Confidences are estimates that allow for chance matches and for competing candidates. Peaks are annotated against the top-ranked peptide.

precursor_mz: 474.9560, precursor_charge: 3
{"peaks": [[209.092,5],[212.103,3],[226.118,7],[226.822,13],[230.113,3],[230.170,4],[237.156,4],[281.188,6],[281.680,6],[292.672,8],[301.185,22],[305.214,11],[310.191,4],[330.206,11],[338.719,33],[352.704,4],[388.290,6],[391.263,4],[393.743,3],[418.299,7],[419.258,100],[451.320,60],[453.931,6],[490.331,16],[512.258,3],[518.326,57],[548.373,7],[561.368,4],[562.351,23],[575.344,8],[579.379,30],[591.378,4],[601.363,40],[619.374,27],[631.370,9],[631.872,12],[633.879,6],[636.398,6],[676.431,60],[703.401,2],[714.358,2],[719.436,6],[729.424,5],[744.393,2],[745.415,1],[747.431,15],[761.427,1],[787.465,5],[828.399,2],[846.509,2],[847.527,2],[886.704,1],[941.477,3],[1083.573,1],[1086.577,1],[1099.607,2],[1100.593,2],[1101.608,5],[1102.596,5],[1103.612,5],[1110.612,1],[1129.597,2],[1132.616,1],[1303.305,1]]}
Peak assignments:
212.103: internal TQ-H2O
226.118: internal QP
230.113: internal TQ
281.680: y2-NH3++
305.214: intact tag
330.206: y3-NH3++
338.719: y3++
391.263: a1
419.258: b1
451.320: y1
490.331: a2
518.326: b2
561.368: y2-H2O
562.351: y2-NH3
579.379: y2
591.378: a3
601.363: b3-H2O
619.374: b3
676.431: y3
719.436: a4
729.424: b4-H2O
747.431: b4
787.465: y4-NH3
Potential peptides: {"(+304.21)-NVTQPQK(+304.21)": 0.99}
Elemental formula: C50[13C]14H109N13[15N]4O18
Calculated monoisotopic mass: 1421.8488 Da
Error: -1.8 ppm
Share of listed intensity explained: 74%
Bond coverage: 6 of 6
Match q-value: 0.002
Source protein: PilZ domain-containing protein (Bd2717, Q6MJQ3)
Location: 67-73
Observed mass: 1421.846 Da

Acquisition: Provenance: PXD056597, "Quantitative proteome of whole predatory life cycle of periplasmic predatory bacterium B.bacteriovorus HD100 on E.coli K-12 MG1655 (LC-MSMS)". Sample from Bdellovibrio bacteriovorus HD100. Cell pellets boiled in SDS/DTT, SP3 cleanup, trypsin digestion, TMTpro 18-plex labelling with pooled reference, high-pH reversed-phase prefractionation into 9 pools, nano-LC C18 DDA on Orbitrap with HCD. Recorded for this sample: strain: HD100 and K-12 MG1655; material: cell pellet; genotype: wild type; medium: Ca/HEPES buffer. The proteins underwent trypsin digestion. The measurements were made on Orbitrap Fusion Lumos.